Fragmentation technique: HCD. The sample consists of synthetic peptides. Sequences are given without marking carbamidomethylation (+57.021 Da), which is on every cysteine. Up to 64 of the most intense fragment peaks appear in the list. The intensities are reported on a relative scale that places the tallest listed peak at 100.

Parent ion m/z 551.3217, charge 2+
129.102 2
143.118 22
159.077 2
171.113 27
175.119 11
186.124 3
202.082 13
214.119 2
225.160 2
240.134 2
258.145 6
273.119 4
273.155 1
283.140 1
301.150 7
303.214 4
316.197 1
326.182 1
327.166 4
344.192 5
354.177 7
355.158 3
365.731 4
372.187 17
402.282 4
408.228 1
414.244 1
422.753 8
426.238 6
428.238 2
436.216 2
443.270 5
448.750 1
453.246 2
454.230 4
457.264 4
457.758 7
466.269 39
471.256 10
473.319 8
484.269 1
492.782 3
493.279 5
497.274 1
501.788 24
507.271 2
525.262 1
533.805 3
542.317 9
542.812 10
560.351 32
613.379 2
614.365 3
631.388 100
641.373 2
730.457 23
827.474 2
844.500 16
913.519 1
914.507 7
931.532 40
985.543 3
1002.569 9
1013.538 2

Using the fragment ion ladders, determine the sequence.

The precursor ion (m/z 551.3217, charge 2+) has a neutral mass of 1100.629 Da.

y ladder from the C-terminus, baseline water + proton = 19.018:
y1 175.119: +156.101 = R
y2 303.214: +128.095 = K
y3 402.282: +99.068 = V
y4 473.319: +71.037 = A
y5 560.351: +87.032 = S
y6 631.388: +71.037 = A
y7 730.457: +99.069 = V
y8 844.500: +114.043 = N
y9 931.532: +87.032 = S
y10 1002.569: +71.037 = A
Subtract the last y ion from the whole peptide (MH+): 99.07 = V

b series, N-terminal end first, starting from the mass of a proton (1.007):
b2 171.113: +170.106 = perhaps A + V, or G + L/I (order unknown)
b3 258.145: +87.032 = S
b4 372.187: +114.042 = N
b5 471.256: +99.069 = V

Assigned peptide VASNVASAVKR, theoretical mass 1100.630 Da.

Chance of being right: 0.99
Identified fragments: 631.39 -> y6, 931.53 -> y9, 466.27 -> y9^2, 560.35 -> y5, 171.11 -> b2, 501.79 -> y10^2, 730.46 -> y7, 143.12 -> a2, 372.19 -> b4, 844.50 -> y8, 202.08 -> int. SN, 175.12 -> y1, 471.26 -> b5, 542.81 -> parent-NH3^2, 1002.57 -> y10, 542.32 -> parent-H2O^2, 473.32 -> y4, 422.75 -> y8^2, 914.51 -> y9-NH3, 301.15 -> int. SNV, 354.18 -> b4-H2O, 457.76 -> y9-NH3^2, 258.15 -> b3, 344.19 -> a4, 493.28 -> y10-NH3^2, 273.12 -> int. ASN, 457.26 -> y9-H2O^2, 365.73 -> y7^2, 303.21 -> y2, 402.28 -> y3, 454.23 -> b5-NH3, 492.78 -> y10-H2O^2, 355.16 -> b4-NH3, 985.54 -> y10-NH3, 614.37 -> y6-NH3, 186.12 -> int. NV-CO, 453.25 -> b5-H2O, 827.47 -> y8-NH3, 613.38 -> y6-H2O, 214.12 -> int. NV, 159.08 -> int. AS, 240.13 -> b3-H2O, 913.52 -> y9-H2O, 414.24 -> y8-NH3^2, 283.14 -> int. SNV-H2O, 525.26 -> b6-NH3, 316.20 -> y6^2